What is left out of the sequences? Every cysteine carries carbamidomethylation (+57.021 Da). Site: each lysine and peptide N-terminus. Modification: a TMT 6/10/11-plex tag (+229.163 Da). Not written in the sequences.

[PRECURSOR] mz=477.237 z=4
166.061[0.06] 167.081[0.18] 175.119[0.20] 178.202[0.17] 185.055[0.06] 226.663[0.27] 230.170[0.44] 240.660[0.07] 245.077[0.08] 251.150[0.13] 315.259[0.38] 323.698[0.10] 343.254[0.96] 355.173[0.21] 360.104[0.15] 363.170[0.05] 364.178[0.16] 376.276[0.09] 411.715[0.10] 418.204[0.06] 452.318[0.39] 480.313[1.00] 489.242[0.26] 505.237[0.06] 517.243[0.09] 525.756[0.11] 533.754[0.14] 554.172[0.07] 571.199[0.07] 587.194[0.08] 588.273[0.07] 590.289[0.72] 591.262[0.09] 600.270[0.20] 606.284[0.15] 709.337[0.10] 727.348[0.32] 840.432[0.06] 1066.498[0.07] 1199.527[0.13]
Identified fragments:
  175.119 y(1) +R
  418.204 y(3) +NE
  489.242 y(4) +A
  590.289 y(5) +T
  727.348 y(6) +H
  364.178 y(6)(2+)
  840.432 y(7) +I
  1199.527 y(10) +DED
  600.270 y(10)(2+)
  343.254 b(1) +L
  480.313 b(2) +H
  240.660 b(2)(2+)
  411.715 b(5)(2+) +P[+15.9949]ND
  1066.498 b(7) +ED
  533.754 b(7)(2+)
  355.173 y(6)-H2O(2+)
  591.262 y(10)-H2O(2+)
  315.259 a(1)
  452.318 a(2)
  245.077 internal DE
  251.150 internal IH
  360.104 internal DED
  587.194 internal P[+15.9949]NDED
  230.170 tag ion
Candidates, best first:
1) LHP[+15.9949]NDEDIHTANER 75%
2) none of these 25%
Observed mass: 1904.919 Da

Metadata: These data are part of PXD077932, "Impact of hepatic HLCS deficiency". Sampled organism(s): Mus musculus. Conditions of this sample: run type: fraction series; material: liver; genotype: Hlcs floxed; time: 24 h fasted; tmt mix: eGFP-injected control and iCre-injected Hlcs liver knockout; fraction: 8. The digest was prepared with trypsin. Fragmentation was carried out by HCD, with Orbitrap Fusion Lumos as the instrument.